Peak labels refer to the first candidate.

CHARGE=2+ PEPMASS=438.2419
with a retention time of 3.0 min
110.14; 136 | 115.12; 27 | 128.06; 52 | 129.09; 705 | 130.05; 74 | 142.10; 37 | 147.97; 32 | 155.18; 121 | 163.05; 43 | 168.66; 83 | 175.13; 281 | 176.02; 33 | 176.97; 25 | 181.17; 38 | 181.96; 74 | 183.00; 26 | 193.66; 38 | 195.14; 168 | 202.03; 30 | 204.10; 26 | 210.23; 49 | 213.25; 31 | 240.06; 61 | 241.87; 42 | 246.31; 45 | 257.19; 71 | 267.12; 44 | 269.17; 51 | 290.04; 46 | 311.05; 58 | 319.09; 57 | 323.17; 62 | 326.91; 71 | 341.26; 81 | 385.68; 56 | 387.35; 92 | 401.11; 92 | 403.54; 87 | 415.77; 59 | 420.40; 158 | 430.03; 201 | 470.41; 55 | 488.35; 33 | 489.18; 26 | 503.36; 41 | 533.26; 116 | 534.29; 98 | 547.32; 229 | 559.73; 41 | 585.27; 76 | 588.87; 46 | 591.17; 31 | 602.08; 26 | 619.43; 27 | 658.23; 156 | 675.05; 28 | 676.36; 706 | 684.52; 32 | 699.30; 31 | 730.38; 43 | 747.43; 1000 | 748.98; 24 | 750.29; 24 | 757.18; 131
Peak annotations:
* 175.13 = y1
* 257.19 = y2-17
* 387.35 = y3
* 430.03 = p-17^2
* 547.32 = y4
* 585.27 = b5-17
* 676.36 = y5
* 730.38 = y6-17
* 747.43 = y6
Possible peptides:
  KAEC[Carbamidomethyl]IVR: confident
Mods: carbamidomethylation on C4 | Chemical formula: C36H66N12O11S | Calculated monoisotopic mass: 874.4695 Da | Matched intensity: 41% | Bond coverage: 5 of 6 | Measured neutral mass: 874.469 Da

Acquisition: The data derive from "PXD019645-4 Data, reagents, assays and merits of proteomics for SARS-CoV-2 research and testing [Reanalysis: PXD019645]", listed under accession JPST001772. Proteolysis was carried out with trypsin. MS instrument: Orbitrap Fusion Lumos. Fragment tolerance: 0.5 m/z.